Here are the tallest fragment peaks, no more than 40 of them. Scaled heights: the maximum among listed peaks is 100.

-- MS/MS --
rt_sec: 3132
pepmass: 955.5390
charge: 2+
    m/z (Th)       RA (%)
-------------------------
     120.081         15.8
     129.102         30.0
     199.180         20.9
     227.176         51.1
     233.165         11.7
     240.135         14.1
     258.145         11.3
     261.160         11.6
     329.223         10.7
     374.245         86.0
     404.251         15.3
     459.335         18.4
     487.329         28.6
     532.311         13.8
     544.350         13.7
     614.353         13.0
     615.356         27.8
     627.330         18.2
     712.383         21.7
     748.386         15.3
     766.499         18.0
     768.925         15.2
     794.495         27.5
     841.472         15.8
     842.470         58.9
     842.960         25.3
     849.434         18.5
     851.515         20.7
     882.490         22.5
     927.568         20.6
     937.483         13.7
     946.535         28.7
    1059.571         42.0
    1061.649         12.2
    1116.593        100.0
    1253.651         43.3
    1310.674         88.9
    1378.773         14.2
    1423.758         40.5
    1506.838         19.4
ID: LLFILGHGPLTSEQKEK
Match confidence: 0.99
Theoretical neutral mass: 1909.0673 Da
Matched intensity: 80%
Cleavages seen: 12 of 16
Taxon: Mus musculus
Precursor neutral mass: 1909.063 Da
Annotated peaks: 120.08 = imm(F), 129.10 = y1-H2O, 199.18 = a2, 227.18 = b2, 233.17 = int LF-CO, 258.15 = y2-H2O, 261.16 = int LF, 374.25 = b3, 404.25 = y3, 459.34 = a4, 487.33 = b4, 532.31 = y4, 627.33 = y11^2, 712.38 = y13^2, 748.39 = y6, 766.50 = a7, 768.93 = y14^2, 794.50 = b7, 849.43 = y7, 851.52 = b8, 882.49 = b16^2, 946.54 = prec-H2O^2, 1059.57 = y9, 1061.65 = b10, 1116.59 = y10, 1253.65 = y11, 1310.67 = y12, 1378.77 = b13, 1423.76 = y13, 1506.84 = b14

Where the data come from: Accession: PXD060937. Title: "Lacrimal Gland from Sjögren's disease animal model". The sample derives from Mus musculus. Lacrimal glands lysed in 8 M urea buffer, sonicated; 200 µg protein digested with trypsin/Lys-C on S-Trap; nanoLC (C18, 120 min gradient) on Orbitrap Fusion, DDA top-20 HCD, label-free quantitation. Sample details: material: lacrimal gland; strain: BALB/c; health: healthy control; time: 38 weeks of age; extract: urea lysate, S-Trap tryptic digest. Protease: trypsin. Spectra from Orbitrap Fusion ETD, fragmentation method HCD.